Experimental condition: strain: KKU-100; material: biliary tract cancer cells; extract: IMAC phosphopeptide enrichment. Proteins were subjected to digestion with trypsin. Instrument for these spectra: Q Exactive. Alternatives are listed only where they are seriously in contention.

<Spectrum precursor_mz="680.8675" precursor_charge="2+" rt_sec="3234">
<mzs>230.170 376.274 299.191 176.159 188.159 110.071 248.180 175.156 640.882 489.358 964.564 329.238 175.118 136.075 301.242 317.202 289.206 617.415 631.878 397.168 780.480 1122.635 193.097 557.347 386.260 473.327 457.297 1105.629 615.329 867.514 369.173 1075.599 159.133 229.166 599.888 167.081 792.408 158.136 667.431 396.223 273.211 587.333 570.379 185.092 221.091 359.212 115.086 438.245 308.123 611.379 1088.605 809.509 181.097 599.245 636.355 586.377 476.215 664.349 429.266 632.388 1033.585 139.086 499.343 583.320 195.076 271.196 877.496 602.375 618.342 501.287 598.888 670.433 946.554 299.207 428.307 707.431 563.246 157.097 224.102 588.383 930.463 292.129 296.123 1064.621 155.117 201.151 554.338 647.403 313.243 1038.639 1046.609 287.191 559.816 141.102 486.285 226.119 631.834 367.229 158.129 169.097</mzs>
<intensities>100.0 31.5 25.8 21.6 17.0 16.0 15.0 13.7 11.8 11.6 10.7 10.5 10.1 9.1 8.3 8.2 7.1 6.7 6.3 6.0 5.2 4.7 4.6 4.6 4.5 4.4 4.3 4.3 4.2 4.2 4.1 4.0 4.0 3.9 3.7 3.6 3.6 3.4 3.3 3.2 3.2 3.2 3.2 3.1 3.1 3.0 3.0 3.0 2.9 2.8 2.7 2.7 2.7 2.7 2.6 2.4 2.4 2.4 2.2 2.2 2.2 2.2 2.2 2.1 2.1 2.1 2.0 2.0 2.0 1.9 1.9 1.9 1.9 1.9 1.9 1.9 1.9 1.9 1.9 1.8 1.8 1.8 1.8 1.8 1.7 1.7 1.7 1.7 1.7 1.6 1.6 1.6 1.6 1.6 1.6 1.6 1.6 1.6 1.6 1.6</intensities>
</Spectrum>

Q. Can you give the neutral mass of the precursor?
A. First m/z − 1.00728, then × 2: 1359.720 Da.

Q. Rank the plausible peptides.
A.
1. (+229.16)-S(+79.97)PSYQIK(+229.16) (99%)

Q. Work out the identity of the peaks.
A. 136.075: Imm-Y | 230.170: cleaved tag | 369.173: a1 | 376.274: y1 | 397.168: b1 | 489.358: y2 | 563.246: b3-18 | 617.415: y3 | 631.878: p-98(2+) | 780.480: y4 | 867.514: y5 | 946.554: y6-18 | 964.564: y6

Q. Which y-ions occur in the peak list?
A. y1, y2, y3, y4, y5 and y6.

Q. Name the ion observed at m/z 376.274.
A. m/z 376.274 corresponds to y1, i.e. the last residue (K), charge 1+.

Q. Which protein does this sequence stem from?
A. Anaphase-promoting complex subunit 1 (ANAPC1, Q9H1A4), residues 1347 to 1353.